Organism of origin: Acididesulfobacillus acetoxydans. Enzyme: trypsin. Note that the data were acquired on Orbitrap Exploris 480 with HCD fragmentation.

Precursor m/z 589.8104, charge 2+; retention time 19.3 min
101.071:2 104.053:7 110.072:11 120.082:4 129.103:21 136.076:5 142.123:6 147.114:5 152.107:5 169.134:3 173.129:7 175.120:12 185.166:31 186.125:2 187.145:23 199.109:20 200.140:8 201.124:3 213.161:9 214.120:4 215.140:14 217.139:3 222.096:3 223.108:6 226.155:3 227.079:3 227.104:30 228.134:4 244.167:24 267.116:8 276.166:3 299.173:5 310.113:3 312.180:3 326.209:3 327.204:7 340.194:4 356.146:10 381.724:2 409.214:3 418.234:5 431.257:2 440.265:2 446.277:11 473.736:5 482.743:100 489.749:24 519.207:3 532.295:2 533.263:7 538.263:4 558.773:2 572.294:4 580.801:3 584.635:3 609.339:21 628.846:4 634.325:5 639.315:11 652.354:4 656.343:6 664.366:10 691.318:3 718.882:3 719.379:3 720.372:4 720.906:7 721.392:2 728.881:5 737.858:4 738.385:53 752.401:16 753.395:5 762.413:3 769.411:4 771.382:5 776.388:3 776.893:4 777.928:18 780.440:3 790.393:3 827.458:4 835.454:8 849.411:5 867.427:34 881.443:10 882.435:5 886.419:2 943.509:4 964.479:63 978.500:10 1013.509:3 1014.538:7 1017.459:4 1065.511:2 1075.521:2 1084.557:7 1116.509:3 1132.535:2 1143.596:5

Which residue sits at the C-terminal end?
R, that is, arginine.

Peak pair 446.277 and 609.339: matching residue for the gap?
The gap is 163.062, which matches tyrosine (Y), residue mass 163.063.

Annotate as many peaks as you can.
[(175.120, "y1"), (276.166, "y2"), (446.277, "y4"), (609.339, "y5"), (738.385, "y6"), (867.427, "y7"), (964.479, "y8"), (482.743, "y8 2+"), (533.263, "y9 2+"), (215.140, "b2"), (720.372, "y6-H2O"), (849.411, "y7-H2O"), (473.736, "y8-H2O 2+"), (187.145, "a2"), (580.801, "prec-H2O 2+"), (199.109, "internal-TP"), (227.104, "internal-PE"), (356.146, "internal-PEE"), (519.207, "internal-PEEY"), (136.076, "Y immonium")]

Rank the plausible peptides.
LTPEEYGLTR
Confidence: 99%

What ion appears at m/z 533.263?
The m/z 533.263 peak is y9 2+, meaning the last 9 residues (TPEEYGLTR), charge 2+.